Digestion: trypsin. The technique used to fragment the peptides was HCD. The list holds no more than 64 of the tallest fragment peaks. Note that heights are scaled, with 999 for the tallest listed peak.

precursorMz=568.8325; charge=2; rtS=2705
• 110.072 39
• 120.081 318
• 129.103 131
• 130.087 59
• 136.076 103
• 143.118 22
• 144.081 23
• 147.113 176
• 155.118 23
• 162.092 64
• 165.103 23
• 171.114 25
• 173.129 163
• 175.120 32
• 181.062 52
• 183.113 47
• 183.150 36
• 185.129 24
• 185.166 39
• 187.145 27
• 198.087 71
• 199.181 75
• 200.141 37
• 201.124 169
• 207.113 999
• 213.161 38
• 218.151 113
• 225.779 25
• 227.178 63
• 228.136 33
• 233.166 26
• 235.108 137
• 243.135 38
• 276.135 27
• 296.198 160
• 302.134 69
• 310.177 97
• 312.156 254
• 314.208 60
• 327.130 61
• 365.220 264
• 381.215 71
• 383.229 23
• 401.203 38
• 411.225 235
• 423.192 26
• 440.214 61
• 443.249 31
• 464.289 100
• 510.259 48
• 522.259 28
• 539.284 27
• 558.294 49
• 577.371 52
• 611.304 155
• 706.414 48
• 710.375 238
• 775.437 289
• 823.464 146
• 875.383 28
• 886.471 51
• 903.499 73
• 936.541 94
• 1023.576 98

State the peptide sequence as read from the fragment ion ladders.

The precursor is at m/z 568.8325, its charge is 2+, and its neutral mass is 1135.650 Da.

From a start of water plus a proton (19.018), the y ions read from the C-terminal end:
y1 147.113: +128.095 = K
y2 310.177: +163.064 = Y
y3 381.215: +71.038 = A
y4 510.259: +129.044 = E
y5 611.304: +101.045 = T
y6 710.375: +99.071 = V
y7 823.464: +113.089 = L/I
y8 936.541: +113.077 = L/I
y9 1023.576: +87.035 = S
Last y ion to whole peptide (MH+): 113.08 = L/I

The b-ion series, read from the N-terminus, with a start of 1.007 (one proton):
b2 201.124: +200.117 = a gap (could be L/I + S, or T + V, in either order)
b3 314.208: +113.084 = L/I

The peptide matched here is LSLLVTEAYK; its mass is calculated as 1135.649 Da. Telling L from I takes more than these masses.

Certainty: 99%
Matched peaks: 129.103: y1-H2O, 130.087: y1-NH3, 136.076: imm. Y, 147.113: y1, 173.129: a2, 183.113: b2-H2O, 201.124: b2, 296.198: b3-H2O, 302.134: TEA internal, 310.177: y2, 314.208: b3, 381.215: y3, 401.203: VTEA internal, 443.249: LVTE internal, 510.259: y4, 611.304: y5, 710.375: y6, 823.464: y7, 936.541: y8, 1023.576: y9